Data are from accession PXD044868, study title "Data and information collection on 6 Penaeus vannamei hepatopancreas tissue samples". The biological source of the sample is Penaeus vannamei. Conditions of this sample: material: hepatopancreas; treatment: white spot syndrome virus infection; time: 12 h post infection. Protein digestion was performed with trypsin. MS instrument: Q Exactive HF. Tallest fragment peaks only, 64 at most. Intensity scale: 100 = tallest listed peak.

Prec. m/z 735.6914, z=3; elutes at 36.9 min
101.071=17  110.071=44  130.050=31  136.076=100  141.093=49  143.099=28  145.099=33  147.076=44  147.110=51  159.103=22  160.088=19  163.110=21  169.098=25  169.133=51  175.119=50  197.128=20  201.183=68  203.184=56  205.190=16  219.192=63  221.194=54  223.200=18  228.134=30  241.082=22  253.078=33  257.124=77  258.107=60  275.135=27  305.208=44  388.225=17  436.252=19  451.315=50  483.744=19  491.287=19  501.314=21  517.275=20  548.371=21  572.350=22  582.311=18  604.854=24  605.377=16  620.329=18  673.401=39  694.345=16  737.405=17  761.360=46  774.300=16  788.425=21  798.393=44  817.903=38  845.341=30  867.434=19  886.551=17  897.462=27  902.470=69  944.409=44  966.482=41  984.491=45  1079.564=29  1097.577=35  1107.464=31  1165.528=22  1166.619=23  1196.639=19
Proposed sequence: YDSGDHVAVYPVNDTALVNR (prob. 99%)
Monoisotopic mass: 2204.0498 Da
Precursor mass error: +1.2 ppm
Intensity explained: 23%
Residues the ladder does not order: Y1-V7, P11-V12, V18-N19
Ion assignments:
101.071=17[unassigned]  110.071=44[immonium H]  130.050=31[unassigned]  136.076=100[immonium Y]  141.093=49[unassigned]  143.099=28[unassigned]  145.099=33[unassigned]  147.076=44[unassigned]  147.110=51[unassigned]  159.103=22[unassigned]  160.088=19[unassigned]  163.110=21[unassigned]  169.098=25[unassigned]  169.133=51[unassigned]  175.119=50[y1]  197.128=20[unassigned]  201.183=68[unassigned]  203.184=56[unassigned]  205.190=16[unassigned]  219.192=63[unassigned]  221.194=54[unassigned]  223.200=18[unassigned]  228.134=30[unassigned]  241.082=22[unassigned]  253.078=33[unassigned]  257.124=77[unassigned]  258.107=60[unassigned]  275.135=27[unassigned]  305.208=44[unassigned]  388.225=17[y3]  436.252=19[unassigned]  451.315=50[unassigned]  483.744=19[unassigned]  491.287=19[unassigned]  501.314=21[y4]  517.275=20[unassigned]  548.371=21[unassigned]  572.350=22[y5]  582.311=18[unassigned]  604.854=24[unassigned]  605.377=16[unassigned]  620.329=18[unassigned]  673.401=39[y6]  694.345=16[unassigned]  737.405=17[unassigned]  761.360=46[unassigned]  774.300=16[b7]  788.425=21[y7]  798.393=44[unassigned]  817.903=38[unassigned]  845.341=30[b8]  867.434=19[unassigned]  886.551=17[unassigned]  897.462=27[unassigned]  902.470=69[y8]  944.409=44[b9]  966.482=41[unassigned]  984.491=45[unassigned]  1079.564=29[unassigned]  1097.577=35[unassigned]  1107.464=31[b10]  1165.528=22[unassigned]  1166.619=23[unassigned]  1196.639=19[unassigned]